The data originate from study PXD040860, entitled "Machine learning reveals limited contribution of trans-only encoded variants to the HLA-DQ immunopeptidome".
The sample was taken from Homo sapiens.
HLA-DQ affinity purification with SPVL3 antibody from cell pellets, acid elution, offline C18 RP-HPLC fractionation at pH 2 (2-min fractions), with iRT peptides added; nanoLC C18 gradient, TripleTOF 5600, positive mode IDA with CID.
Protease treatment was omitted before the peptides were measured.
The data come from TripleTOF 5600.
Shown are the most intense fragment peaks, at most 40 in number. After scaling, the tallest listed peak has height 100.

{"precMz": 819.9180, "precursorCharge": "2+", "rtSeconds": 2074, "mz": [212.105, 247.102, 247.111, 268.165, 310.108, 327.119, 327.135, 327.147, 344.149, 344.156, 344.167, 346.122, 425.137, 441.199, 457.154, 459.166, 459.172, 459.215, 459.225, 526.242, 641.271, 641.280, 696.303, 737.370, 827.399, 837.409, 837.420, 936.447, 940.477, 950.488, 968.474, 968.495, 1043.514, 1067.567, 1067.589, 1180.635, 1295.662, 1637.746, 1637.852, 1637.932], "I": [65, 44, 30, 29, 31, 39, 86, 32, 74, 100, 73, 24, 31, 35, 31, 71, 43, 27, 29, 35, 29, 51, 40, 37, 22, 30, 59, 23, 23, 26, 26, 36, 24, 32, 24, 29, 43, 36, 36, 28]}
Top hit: GPIEEDTILVIDPNN - 99%
Modified residues: none | Error: +4.0 ppm | Cleavages seen: 8 of 14 | Protein: Peptidyl-glycine alpha-amidating monooxygenase (PAM, P19021) | Residues: 552-566 | Order not shown by the fragments: G1-I3, T7-L9
Assigned peaks: 344.156 is y3, 327.135 is y3-NH3, 641.280 is b6, 247.102 is y2, 459.172 is y4, 1295.662 is b12, 968.495 is b9, 526.242 is b5, 1067.567 is b10, 837.409 is b8-H2O, 268.165 is b3, 1180.635 is b11, 950.488 is b9-H2O, 346.122 is internal EDT